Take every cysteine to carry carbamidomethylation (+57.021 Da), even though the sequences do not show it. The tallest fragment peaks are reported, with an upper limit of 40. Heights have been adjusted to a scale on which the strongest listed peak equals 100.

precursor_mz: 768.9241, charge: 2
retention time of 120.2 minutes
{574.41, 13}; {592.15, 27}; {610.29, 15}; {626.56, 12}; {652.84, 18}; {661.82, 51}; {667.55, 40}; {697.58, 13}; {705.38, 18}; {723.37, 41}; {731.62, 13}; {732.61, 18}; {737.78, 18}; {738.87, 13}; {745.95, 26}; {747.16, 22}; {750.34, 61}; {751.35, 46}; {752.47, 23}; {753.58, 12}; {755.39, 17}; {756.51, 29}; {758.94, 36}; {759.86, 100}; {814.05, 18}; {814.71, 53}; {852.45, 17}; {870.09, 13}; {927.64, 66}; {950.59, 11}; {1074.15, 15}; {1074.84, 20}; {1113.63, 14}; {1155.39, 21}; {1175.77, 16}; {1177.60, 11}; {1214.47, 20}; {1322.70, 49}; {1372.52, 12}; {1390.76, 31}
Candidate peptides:
- TIFTFIFNETGLK(+6.02) [99%]
Modifications: a heavy SILAC label on K13
Formula: C68[13C]6H111N15O20
Error: +0.3 ppm
Matched intensity: 49%
Bond coverage: 8 of 12
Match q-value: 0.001
Source protein: Nuclear cap-binding protein complex subunit 1 (STO1, P34160)
Position in protein: 715-727
Taxon: Saccharomyces cerevisiae
Marked peaks: 610.29 is b5; 661.82 is y11++; 667.55 is y6; 705.38 is b6-H2O; 723.37 is b6; 759.86 is prec-H2O++; 814.71 is y7; 852.45 is b7-H2O; 927.64 is y8; 1074.84 is y9; 1113.63 is b9; 1175.77 is y10; 1214.47 is b10; 1322.70 is y11

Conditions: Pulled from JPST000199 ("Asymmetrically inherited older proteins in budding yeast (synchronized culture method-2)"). Organism: Saccharomyces cerevisiae. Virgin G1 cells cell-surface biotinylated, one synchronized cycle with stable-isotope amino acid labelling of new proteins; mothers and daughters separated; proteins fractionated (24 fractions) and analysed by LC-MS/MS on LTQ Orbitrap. Sample details: run type: fraction series; material: daughter cells; time: one synchronized cell cycle from virgin G1 cells; fraction: 10. The peptides result from digestion with trypsin. Data acquired on LTQ Orbitrap. Fragment m/z values are accurate only to about 0.5.